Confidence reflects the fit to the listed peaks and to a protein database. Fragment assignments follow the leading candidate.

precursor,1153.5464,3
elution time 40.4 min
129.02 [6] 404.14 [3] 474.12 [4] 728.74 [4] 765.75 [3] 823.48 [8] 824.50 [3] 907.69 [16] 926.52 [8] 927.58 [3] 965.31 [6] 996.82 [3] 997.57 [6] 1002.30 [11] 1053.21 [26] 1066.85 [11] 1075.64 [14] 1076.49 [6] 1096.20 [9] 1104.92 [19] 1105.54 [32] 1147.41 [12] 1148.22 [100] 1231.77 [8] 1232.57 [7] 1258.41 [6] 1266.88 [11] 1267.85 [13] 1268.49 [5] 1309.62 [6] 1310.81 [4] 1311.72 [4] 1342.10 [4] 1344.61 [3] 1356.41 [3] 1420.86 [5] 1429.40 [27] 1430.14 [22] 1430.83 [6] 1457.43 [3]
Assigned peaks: 404.14 (y4), 926.52 (y10), 997.57 (y11 +A), 1309.62 (y14 +PSK), 907.69 (y19++), 965.31 (y20++ +D), 1429.40 (y29++), 1053.21 (y33+++), 1096.20 (y34+++ +E), 474.12 (b5), 765.75 (b15++), 823.48 (b16++ +D), 1002.30 (b20++), 1075.64 (b21++ +F), 1231.77 (b24++ +PSK), 1266.88 (b25++ +A), 1430.14 (b29++), 1104.92 (b34+++), 129.02 (y1-H2O), 1342.10 (b27-H2O++), 1066.85 (b33+++ or b21-H2O++), 927.58 (y10 isotope), 1310.81 (y14 isotope)
Best match: [Acetyl]-MEGGGKPNSASNSRDDGNSVFPSKAPATGPVAADK (fairly high)
Calculated mass: 3457.6168 Da
Bonds covered: 13 of 34
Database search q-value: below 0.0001
From protein: Potassium/sodium hyperpolarization-activated cyclic nucleotide-gated channel 1 (Hcn1, O88704)
Species: Mus musculus
Order not fixed by the main ion series: P7-D15, G17-V20, P22-K24, P26-G29, P30-V31, A32-D34

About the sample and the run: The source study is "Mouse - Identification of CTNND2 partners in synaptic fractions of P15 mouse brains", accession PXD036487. Sample source (organism): Mus musculus. Conditions of this sample: strain: Swiss; material: brain synaptic membrane fraction; time: postnatal day 15. Proteins were digested with trypsin. The mass spectrometer used was Orbitrap Fusion, with HCD as the fragmentation method. Fragments were measured at unit resolution, so match them within 0.5 m/z.